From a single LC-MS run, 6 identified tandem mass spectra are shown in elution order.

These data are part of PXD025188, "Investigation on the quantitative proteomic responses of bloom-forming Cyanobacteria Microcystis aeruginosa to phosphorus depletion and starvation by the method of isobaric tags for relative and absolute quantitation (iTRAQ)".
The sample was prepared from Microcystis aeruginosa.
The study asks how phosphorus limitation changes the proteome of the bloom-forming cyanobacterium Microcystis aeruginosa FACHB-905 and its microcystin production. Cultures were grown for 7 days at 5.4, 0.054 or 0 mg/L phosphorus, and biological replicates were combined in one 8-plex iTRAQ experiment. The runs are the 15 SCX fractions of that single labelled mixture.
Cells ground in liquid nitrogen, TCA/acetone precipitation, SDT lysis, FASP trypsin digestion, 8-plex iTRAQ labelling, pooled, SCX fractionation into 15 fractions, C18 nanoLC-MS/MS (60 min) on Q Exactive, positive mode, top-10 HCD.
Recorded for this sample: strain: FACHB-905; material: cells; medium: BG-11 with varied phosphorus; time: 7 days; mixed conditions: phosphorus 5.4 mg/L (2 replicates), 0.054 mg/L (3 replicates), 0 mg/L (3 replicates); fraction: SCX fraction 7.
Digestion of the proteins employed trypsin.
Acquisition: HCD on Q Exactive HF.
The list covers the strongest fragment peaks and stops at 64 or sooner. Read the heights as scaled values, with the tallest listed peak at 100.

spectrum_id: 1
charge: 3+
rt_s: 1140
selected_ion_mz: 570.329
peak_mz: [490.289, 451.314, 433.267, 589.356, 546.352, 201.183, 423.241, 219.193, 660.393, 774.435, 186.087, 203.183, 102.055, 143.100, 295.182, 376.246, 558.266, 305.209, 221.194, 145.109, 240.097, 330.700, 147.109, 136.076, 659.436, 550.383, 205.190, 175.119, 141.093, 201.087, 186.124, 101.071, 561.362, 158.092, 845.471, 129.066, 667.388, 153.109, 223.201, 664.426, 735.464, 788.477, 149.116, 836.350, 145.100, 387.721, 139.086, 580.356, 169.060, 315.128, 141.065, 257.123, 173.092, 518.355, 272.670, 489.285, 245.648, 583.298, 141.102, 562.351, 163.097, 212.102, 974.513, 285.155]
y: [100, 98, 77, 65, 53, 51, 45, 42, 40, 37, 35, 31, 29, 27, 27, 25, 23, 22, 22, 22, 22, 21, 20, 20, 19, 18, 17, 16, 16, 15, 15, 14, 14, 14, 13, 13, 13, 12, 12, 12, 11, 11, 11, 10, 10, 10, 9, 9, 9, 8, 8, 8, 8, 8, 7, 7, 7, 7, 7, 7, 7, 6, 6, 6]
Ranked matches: {"[+304.2054]-ANVANAEANVK[+304.2054]": 0.99}
Theoretical neutral mass: 1707.9729 Da; Measured neutral mass: 1707.965 Da
Ion assignments:
451.31,y1
550.38,y2
664.43,y3
735.46,y4
376.25,b1
490.29,b2
589.36,b3
660.39,b4
774.44,b5
845.47,b6
974.51,b7
561.36,a3
257.12,int ANA
285.16,int NVA
315.13,int NAE
102.06,Imm-E
305.21,intact tag

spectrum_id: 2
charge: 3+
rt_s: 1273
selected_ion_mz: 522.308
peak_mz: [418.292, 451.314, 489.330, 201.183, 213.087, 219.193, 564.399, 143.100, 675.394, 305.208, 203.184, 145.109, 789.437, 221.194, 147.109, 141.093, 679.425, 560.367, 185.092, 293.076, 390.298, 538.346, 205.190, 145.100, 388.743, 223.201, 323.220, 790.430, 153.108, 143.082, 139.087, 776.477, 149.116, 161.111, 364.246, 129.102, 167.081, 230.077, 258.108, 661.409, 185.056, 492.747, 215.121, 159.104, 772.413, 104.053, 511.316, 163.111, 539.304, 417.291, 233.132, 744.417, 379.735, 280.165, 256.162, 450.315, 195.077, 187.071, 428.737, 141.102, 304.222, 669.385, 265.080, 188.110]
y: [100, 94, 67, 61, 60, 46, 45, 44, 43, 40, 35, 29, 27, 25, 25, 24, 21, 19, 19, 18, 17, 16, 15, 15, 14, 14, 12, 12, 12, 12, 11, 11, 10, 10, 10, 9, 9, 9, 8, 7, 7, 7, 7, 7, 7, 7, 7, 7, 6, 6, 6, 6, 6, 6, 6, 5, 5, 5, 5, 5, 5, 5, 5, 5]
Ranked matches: {"[+304.2054]-IAADNPDLK[+304.2054]": 0.99}
Theoretical neutral mass: 1563.9082 Da; Measured neutral mass: 1563.902 Da
Ion assignments:
451.31,y1
564.40,y2
679.43,y3
776.48,y4
388.74,y4++
418.29,b1
489.33,b2
560.37,b3
675.39,b4
789.44,b5
661.41,y3-H2O
379.74,y4-H2O++
772.41,b5-NH3
390.30,a1
258.11,int AAD
305.21,intact tag

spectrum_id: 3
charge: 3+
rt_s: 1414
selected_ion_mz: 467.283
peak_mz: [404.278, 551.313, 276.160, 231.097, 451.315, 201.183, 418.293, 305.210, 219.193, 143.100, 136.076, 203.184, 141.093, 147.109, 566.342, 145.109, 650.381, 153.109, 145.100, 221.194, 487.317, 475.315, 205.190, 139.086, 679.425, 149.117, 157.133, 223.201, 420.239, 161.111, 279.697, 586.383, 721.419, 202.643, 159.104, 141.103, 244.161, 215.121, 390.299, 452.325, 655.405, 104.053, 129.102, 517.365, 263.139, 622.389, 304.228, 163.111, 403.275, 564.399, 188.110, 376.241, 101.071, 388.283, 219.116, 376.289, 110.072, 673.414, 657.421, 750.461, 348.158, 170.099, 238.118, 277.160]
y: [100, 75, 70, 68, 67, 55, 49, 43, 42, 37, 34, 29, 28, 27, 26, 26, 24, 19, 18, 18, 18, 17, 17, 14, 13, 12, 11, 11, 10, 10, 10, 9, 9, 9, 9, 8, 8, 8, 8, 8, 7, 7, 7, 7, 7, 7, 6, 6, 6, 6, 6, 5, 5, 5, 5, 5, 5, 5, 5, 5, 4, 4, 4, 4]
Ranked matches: {"[+304.2054]-VM[+15.9949]VALDK[+304.2054]": 0.99}
Theoretical neutral mass: 1398.8366 Da; Measured neutral mass: 1398.827 Da
Ion assignments:
451.32,y1
566.34,y2
679.43,y3
750.46,y4
404.28,b1
551.31,b2
650.38,b3
721.42,b4
487.32,b2-CH4SO
586.38,b3-CH4SO
657.42,b4-CH4SO
622.39,a3
104.05,Imm-M
305.21,intact tag

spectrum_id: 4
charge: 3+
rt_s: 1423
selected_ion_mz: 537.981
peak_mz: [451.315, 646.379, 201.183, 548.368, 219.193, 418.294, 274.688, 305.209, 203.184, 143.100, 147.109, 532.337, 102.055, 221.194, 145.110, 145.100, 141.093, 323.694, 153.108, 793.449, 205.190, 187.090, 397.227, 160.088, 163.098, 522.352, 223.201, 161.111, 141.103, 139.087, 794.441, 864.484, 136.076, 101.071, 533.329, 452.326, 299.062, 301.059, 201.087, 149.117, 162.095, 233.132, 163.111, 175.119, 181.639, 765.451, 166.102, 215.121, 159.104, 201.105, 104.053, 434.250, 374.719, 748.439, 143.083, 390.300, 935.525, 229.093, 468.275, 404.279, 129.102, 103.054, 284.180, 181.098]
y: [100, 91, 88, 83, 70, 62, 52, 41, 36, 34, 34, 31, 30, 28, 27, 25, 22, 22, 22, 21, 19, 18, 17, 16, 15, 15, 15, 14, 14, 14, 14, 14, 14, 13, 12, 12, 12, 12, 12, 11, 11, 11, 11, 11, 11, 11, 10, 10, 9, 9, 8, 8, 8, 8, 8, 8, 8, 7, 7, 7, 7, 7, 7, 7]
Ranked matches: {"[+304.2054]-LNNFAAEPK[+304.2054]": 0.99}
Theoretical neutral mass: 1610.9242 Da; Measured neutral mass: 1610.921 Da
Ion assignments:
451.32,y1
548.37,y2
274.69,y2++
418.29,b1
532.34,b2
646.38,b3
793.45,b4
864.48,b5
935.53,b6
390.30,a1
765.45,a4
102.06,Imm-E
305.21,intact tag

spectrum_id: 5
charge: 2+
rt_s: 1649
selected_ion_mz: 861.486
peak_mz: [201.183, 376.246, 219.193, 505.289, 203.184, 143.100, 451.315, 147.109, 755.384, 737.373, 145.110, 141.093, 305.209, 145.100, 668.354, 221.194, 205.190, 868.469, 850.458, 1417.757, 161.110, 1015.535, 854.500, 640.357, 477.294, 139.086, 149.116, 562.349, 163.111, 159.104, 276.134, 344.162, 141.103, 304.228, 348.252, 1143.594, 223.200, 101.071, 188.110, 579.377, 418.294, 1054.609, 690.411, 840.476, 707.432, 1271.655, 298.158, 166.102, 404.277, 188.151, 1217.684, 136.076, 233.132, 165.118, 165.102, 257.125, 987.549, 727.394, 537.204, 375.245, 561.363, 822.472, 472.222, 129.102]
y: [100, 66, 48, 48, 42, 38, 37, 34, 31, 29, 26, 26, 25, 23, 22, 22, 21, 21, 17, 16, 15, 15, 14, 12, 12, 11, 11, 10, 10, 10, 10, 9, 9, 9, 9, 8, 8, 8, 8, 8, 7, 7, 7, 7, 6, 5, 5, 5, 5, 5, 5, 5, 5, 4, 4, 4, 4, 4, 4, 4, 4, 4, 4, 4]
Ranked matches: {"[+304.2054]-AEYSIFQQK[+304.2054]": 0.99}
Theoretical neutral mass: 1720.9609 Da; Measured neutral mass: 1720.957 Da
Ion assignments:
451.32,y1
579.38,y2
707.43,y3
854.50,y4
1054.61,y6
1217.68,y7
376.25,b1
505.29,b2
668.35,b3
755.38,b4
868.47,b5
1015.54,b6
1143.59,b7
1271.66,b8
561.36,y2-H2O
562.35,y2-NH3
690.41,y3-NH3
737.37,b4-H2O
850.46,b5-H2O
348.25,a1
477.29,a2
640.36,a3
727.39,a4
840.48,a5
101.07,Imm-Q
136.08,Imm-Y
305.21,intact tag

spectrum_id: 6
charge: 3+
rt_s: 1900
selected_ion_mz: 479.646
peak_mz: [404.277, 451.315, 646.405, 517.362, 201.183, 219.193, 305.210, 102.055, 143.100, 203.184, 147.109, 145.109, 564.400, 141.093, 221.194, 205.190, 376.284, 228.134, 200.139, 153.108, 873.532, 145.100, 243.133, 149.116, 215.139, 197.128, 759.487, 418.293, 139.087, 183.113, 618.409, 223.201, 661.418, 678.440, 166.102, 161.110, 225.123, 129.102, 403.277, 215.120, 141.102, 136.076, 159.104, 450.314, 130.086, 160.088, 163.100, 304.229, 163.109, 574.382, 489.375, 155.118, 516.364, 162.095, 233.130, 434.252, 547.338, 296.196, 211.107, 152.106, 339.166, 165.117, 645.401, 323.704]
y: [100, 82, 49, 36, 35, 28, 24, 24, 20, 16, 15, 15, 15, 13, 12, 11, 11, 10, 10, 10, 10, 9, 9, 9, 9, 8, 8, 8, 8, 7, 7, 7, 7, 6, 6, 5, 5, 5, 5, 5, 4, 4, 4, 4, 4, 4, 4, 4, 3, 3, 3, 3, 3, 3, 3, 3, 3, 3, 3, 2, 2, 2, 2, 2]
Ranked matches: {"[+304.2054]-VIELNIK[+304.2054]": 0.99}
Theoretical neutral mass: 1435.9224 Da; Measured neutral mass: 1435.916 Da
Ion assignments:
451.32,y1
564.40,y2
678.44,y3
404.28,b1
517.36,b2
646.41,b3
759.49,b4
873.53,b5
661.42,y3-NH3
376.28,a1
618.41,a3
200.14,int LN-CO
215.14,int IE-CO
225.12,int IE-H2O
228.13,int LN
243.13,int IE
102.06,Imm-E
305.21,intact tag